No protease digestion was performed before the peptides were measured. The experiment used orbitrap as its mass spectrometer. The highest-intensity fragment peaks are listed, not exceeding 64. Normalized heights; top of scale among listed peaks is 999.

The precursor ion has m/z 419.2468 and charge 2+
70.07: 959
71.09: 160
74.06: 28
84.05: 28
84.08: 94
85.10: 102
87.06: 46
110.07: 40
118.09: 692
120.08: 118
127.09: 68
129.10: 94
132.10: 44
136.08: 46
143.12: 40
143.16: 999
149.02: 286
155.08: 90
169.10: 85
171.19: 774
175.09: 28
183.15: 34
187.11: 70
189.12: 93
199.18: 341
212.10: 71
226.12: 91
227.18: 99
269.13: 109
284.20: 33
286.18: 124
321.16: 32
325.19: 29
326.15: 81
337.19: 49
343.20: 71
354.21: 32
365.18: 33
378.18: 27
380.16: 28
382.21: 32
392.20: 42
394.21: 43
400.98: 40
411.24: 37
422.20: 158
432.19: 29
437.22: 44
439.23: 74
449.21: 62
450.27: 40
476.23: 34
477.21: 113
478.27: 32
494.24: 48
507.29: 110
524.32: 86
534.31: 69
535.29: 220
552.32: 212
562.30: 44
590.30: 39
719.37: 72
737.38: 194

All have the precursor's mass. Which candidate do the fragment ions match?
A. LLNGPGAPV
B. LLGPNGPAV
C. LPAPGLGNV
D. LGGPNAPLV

B: LLGPNGPAV. The b and y ion matches total 5 for A, 7 for B, 1 for C and 3 for D.

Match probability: 99%
Peak identities: 70.07 -> imm(P) | 87.06 -> imm(N) | 118.09 -> y1 | 189.12 -> y2 | 199.18 -> a2 | 226.12 -> internal-GPA | 227.18 -> b2 | 269.13 -> internal-GPN | 284.20 -> b3 | 286.18 -> y3 | 325.19 -> y4-18 | 326.15 -> internal-GPNG | 343.20 -> y4 | 382.21 -> internal-LGPN | 437.22 -> internal-PNGPA | 478.27 -> b5-17 | 524.32 -> a6 | 534.31 -> b6-18 | 535.29 -> b6-17 | 552.32 -> b6